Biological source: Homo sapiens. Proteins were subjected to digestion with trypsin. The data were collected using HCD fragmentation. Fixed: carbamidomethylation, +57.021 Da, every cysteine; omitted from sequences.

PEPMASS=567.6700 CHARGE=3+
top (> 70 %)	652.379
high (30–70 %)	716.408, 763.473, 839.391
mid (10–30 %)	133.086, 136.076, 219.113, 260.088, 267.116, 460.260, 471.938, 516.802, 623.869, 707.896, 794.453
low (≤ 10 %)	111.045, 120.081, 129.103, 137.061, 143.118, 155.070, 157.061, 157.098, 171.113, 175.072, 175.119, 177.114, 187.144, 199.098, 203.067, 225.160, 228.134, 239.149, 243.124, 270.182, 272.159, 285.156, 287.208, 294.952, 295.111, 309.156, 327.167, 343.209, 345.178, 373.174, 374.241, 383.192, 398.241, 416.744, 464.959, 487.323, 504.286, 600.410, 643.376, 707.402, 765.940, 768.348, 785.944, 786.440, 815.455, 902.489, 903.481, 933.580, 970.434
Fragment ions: internal GV-CO (129.103), immonium Y (136.076), a2 (143.118), internal GV (157.098), b2 (171.113), y1 (175.119), internal VQ (228.134), b3 (270.182), internal GLT (272.159), internal GVQ (285.156), y3 (343.209), b4 (398.241), y7(2+) (416.744), y8(2+) (460.260), y9(2+) (516.802), y11(2+) (623.869), y12-H2O(2+) (643.376), y12(2+) (652.379), y13-H2O(2+) (707.402), y13-NH3(2+) (707.896), y13(2+) (716.408), y14(2+) (765.940), y15-NH3(2+) (785.944), y15-NH3(2+) 13C (786.440), y15(2+) (794.453), y7-NH3 (815.455), y8-NH3 (902.489)
What it could be:
- LGVQGLTISGYLRPAR [90%]
Mods: none; Calculated mass: 1699.9733 Da; Precursor mass error: +8.7 ppm; Intensity explained: 57%; Cleavages seen: 10 of 15; Protein match: Zinc finger ZZ-type and EF-hand domain-containing protein 1 (ZZEF1, O43149); Location: 692-707; Protein's organism: Homo sapiens; Order not shown by the fragments: L6-T7, G10-R13, P14-A15